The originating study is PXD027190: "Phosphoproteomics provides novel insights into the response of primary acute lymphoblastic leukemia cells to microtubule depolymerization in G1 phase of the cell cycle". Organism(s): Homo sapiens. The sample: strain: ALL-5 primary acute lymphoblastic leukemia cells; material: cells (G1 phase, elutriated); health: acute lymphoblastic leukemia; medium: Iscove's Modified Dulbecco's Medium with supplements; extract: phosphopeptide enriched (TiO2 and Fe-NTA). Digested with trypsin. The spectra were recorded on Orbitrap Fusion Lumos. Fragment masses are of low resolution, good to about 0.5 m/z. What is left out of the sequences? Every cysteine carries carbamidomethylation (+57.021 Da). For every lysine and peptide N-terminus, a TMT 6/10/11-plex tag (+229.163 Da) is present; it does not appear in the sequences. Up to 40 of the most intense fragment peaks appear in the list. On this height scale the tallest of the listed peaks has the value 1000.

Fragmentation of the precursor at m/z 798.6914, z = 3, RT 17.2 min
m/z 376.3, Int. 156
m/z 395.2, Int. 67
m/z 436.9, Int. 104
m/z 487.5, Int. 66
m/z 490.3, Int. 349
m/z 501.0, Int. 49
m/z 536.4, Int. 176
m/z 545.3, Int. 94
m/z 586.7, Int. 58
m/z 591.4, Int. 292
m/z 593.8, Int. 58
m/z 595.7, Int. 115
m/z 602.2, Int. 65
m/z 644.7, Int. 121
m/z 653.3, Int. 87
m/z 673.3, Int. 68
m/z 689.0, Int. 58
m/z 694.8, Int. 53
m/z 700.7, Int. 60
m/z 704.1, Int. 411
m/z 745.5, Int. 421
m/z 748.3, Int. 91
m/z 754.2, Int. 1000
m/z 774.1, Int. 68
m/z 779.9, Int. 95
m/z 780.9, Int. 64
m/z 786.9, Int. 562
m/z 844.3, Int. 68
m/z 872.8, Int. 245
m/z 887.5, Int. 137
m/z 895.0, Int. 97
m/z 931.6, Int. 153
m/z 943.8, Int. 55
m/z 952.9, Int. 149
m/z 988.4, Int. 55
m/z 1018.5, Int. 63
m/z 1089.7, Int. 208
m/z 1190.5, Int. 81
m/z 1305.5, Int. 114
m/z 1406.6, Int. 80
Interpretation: EGGEAEESATDTTS(ph)ETNK
Match probability: 0.95
Other possibilities: none in contention
Calculated mass: 2393.0525 Da
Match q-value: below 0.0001
Protein: Phosphoprotein associated with glycosphingolipid-enriched microdomains 1 (PAG1, Q9NWQ8)
Position in protein: 275-292
Protein's organism: Homo sapiens
Observed mass: 2393.052 Da
Order not fixed by the main ion series: E1-E4, A9-T10, D11-T12, S14-E15
Fragment matches: {"y1": 376.3, "y2": 490.3, "y3": 591.4, "y5": 887.5, "y6": 988.4, "y10++": 689.0, "b4": 602.2, "b5": 673.3, "b7": 931.6, "b10": 1190.5, "b10++": 595.7, "b12": 1406.6, "b12++": 704.1, "b13++": 754.2, "y5-H3PO4++": 395.2, "y12-H3PO4++": 748.3, "b10-H2O++": 586.7, "b12-H2O++": 694.8, "b13-H2O++": 745.5, "b16-H2O++": 943.8, "b9++ or y7++": 545.3, "y9++ or b11++": 653.3, "y7 or b9": 1089.7, "y9 or b11": 1305.5}